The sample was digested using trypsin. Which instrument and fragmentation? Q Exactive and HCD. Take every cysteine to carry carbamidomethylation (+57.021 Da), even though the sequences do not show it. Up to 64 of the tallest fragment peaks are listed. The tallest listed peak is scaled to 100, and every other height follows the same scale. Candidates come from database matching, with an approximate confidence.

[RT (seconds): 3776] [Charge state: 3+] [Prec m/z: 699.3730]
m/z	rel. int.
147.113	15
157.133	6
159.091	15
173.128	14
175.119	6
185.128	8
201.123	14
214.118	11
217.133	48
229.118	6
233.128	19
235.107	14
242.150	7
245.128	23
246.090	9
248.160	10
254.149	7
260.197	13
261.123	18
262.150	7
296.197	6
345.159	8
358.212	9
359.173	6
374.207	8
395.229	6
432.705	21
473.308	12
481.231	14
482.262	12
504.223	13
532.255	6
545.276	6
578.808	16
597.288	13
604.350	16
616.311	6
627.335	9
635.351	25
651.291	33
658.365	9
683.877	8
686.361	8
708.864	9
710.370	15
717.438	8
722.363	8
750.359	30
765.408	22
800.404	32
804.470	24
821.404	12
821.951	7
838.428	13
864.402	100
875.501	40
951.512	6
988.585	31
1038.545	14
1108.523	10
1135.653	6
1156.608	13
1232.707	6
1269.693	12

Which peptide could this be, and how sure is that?
M(+15.99)RAEFVNPFLASLMNVLK
Est. probability: 99%

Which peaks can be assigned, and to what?
* 147.113 = y1
* 260.197 = y2
* 473.308 = y4
* 604.350 = y5
* 717.438 = y6
* 804.470 = y7
* 875.501 = y8
* 988.585 = y9
* 1135.653 = y10
* 1232.707 = y11
* 504.223 = b4
* 651.291 = b5
* 750.359 = b6
* 864.402 = b7
* 432.705 = b7++
* 481.231 = b8++
* 1108.523 = b9
* 686.361 = b6-CH4SO
* 800.404 = b7-CH4SO
* 722.363 = a6
* 157.133 = internal-LA-CO
* 173.128 = internal-SL-CO
* 185.128 = internal-LA
* 201.123 = internal-SL
* 214.118 = internal-VN
* 217.133 = internal-PF-CO
* 245.128 = internal-PF
* 246.090 = internal-MN
* 345.159 = internal-MNV
* 358.212 = internal-PFL
* 359.173 = internal-NPF

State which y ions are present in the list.
y1, y2, y4, y5, y6, y7, y8, y9, y10 and y11.

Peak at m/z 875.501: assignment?
m/z 875.501 is due to y8, that is, the last 8 residues (ASLMNVLK), charge 1+.